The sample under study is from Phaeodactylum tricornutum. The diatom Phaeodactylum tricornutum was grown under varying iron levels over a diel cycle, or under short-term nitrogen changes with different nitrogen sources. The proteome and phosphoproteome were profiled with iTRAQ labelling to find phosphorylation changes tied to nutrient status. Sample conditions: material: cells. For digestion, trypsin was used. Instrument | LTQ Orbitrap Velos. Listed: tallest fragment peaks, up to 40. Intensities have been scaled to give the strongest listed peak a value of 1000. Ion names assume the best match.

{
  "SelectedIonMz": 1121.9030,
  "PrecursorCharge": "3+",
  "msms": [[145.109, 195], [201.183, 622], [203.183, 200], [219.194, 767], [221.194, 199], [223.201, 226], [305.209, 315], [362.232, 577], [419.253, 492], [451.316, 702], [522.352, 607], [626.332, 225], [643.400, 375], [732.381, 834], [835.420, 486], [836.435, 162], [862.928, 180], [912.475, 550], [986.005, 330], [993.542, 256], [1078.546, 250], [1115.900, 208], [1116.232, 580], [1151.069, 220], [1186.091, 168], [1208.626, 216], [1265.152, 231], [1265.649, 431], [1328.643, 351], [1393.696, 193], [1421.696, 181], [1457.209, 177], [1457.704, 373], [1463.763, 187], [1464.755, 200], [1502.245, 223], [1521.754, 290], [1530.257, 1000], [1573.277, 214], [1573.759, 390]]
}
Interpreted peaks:
m/z 451.316: y1 +K[iTRAQ8plex]
m/z 522.352: y2 +A
m/z 993.542: y6
m/z 1208.626: y9 +SGA
m/z 1393.696: y11 +GQ
m/z 1265.152: y20++
m/z 362.232: b1 +[iTRAQ8plex]-G
m/z 419.253: b2 +G
m/z 835.420: b6
m/z 626.332: b9++ +LFR
m/z 1463.763: b11 +PD
m/z 732.381: b11++
m/z 862.928: b13++ +NF
m/z 912.475: b14++ +V
m/z 986.005: b15++ +F
m/z 1078.546: b17++ +GQ
m/z 1186.091: b20++ +SGA
m/z 1328.643: b23++ +GNN
m/z 1421.696: b24++ +W
m/z 1457.209: b25++ +A
m/z 1115.900: precursor-H2O+++
m/z 1116.232: precursor-NH3+++
m/z 1265.649: y20++ 13C
m/z 1457.704: b25++ 13C
m/z 1464.755: b11 13C
Top candidate: [iTRAQ8plex]-GGPFGDLFRPDNFVFGQSGAGNNWAK[iTRAQ8plex]
ID confidence: 0.98
Calculated monoisotopic mass: 3362.7046 Da
Backbone bonds with an ion: 13 of 25
Precursor neutral mass: 3362.687 Da
Order not shown by the fragments: P3-D6, L7-R9, P10-D11, N12-F13, G16-Q17, S18-A20, G21-N23